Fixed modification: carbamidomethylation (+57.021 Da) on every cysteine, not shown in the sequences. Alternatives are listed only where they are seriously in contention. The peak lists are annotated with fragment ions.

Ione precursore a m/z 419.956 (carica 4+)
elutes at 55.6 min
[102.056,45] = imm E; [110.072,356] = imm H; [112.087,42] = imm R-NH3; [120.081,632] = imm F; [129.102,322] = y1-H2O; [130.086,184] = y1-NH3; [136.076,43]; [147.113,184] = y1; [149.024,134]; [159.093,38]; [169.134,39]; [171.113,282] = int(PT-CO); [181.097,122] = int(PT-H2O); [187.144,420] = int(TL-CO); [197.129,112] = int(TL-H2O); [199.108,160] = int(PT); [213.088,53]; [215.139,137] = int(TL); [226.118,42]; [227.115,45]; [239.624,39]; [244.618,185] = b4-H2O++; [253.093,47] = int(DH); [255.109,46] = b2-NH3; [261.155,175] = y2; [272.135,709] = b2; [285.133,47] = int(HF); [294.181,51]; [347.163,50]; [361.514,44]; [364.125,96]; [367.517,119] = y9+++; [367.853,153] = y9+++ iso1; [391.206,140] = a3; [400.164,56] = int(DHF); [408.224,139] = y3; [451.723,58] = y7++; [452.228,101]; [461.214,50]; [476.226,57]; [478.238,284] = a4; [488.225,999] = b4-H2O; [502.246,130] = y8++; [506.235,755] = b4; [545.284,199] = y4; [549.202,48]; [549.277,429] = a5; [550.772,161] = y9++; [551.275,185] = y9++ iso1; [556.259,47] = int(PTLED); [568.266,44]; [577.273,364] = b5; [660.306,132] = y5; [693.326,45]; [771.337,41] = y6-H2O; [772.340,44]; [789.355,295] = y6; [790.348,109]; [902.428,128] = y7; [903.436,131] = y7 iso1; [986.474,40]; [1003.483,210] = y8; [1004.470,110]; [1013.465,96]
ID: RDFSAPTLEDHFNK
Estimated probability: 0.99
Modified residues: none | Elemental formula: C74H109N21O24 | Calculated monoisotopic mass: 1675.7954 Da | Neutral mass: 1675.795 Da

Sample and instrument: In terms of species, the sample is from Homo sapiens. Conditions of this sample: method: Q Exactive, LC-MS/MS. Protein cleavage by trypsin. Fragment ions were generated by HCD.